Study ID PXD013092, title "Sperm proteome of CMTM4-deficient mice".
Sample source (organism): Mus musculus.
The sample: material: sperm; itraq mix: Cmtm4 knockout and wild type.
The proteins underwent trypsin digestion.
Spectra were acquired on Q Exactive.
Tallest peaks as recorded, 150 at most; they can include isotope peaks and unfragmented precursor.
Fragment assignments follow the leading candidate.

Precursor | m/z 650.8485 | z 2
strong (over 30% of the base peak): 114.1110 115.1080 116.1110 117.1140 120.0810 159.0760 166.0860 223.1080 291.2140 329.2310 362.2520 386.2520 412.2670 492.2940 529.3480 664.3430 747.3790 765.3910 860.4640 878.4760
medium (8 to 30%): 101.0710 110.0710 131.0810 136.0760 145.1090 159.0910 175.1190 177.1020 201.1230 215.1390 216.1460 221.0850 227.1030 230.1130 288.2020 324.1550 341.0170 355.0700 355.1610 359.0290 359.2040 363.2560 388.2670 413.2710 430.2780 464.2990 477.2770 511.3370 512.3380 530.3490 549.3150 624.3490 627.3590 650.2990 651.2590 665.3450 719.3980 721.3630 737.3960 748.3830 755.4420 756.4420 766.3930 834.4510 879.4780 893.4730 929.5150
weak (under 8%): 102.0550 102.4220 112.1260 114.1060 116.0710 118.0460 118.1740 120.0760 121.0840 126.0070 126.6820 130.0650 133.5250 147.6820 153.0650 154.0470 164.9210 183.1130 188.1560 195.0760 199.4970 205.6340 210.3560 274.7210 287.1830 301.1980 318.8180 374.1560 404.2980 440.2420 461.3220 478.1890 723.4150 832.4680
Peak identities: 166.0860 y1 +F, 223.1080 y2 +G, 324.1550 y3 +T, 216.1460 b1 +[+144.1021]-A, 329.2310 b2 +L, 492.2940 b3 +Y, 549.3150 b4 +G, 664.3430 b5 +D, 765.3910 b6 +T, 878.4760 b7 +L, 747.3790 b6-H2O, 860.4640 b7-H2O, 464.2990 a3, 737.3960 a6, 131.0810 internal TG-CO, 159.0760 internal TG, 183.1130 internal VT-H2O, 201.1230 internal VT, 215.1390 internal TL, 120.0810 immonium F, 136.0760 immonium Y, 145.1090 cleaved tag, 114.1060 reporter ion, 114.1110 reporter ion, 115.1080 reporter ion, 116.1110 reporter ion, 117.1140 reporter ion, 121.0840 immonium F isotope, 665.3450 b5 isotope, 748.3830 b6-H2O isotope, 766.3930 b6 isotope, 879.4780 b7 isotope
Peptide candidates:
* [+144.1021]-ALYGDTLVTGF | high, 99%
Chemical formula: C58[13C]3H93N12[15N]O18; Mass error: -0.6 ppm; Explained intensity: 56%; Backbone bonds with an ion: 10 of 10; Protein match: Methylcrotonoyl-CoA carboxylase beta chain, mitochondrial (Mccc2, Q3ULD5); Location: 349-359; Taxon: Mus musculus; Neutral mass: 1299.682 Da; Termini: one end was not made by the enzyme